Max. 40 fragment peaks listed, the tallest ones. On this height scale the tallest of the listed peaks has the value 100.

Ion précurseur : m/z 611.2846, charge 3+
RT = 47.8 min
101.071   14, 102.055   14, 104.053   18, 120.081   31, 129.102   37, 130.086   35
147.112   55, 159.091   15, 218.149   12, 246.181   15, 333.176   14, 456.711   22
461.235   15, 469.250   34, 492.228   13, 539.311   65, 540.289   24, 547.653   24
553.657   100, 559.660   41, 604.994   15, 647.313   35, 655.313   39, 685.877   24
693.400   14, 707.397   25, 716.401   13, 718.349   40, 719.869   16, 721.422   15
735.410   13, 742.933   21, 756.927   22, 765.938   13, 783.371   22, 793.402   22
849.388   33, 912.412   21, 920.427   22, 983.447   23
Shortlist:
1. RSPQADQEAMAWQDAK: 99%
Modified residues: none | Formula: C76H118N24O27S | Calculated mass: 1830.8319 Da | Bonds covered: 12 of 15 | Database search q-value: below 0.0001 | Protein's organism: Marchantia polymorpha | Observed mass: 1830.832 Da
Peaks accounted for:
mz,ion
147.112,y1
218.149,y2
333.176,y3
461.235,y4
647.313,y5
718.349,y6
849.388,y7
920.427,y8
469.250,b4
540.289,b5
655.313,b6
783.371,b7
912.412,b8
456.711,b8^2
983.447,b9
492.228,b9^2
129.102,y1-H2O
130.086,y1-NH3
101.071,imm(Q)
102.055,imm(E)
104.053,imm(M)
159.091,imm(W)

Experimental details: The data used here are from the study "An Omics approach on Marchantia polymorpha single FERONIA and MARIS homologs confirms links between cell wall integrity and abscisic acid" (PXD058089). Organism(s): Marchantia polymorpha. Conditions of this sample: run type: fraction series; material: thallus with rhizoids; pooled conditions: Tak-1, Tak-2, Mpfer-1, Mpmri-1; extract: strong cation exchange fractionation; fraction: SCX fraction 8. Peptides were generated by digestion with trypsin. Instrument used: Q Exactive Plus. Fragmentation used: HCD.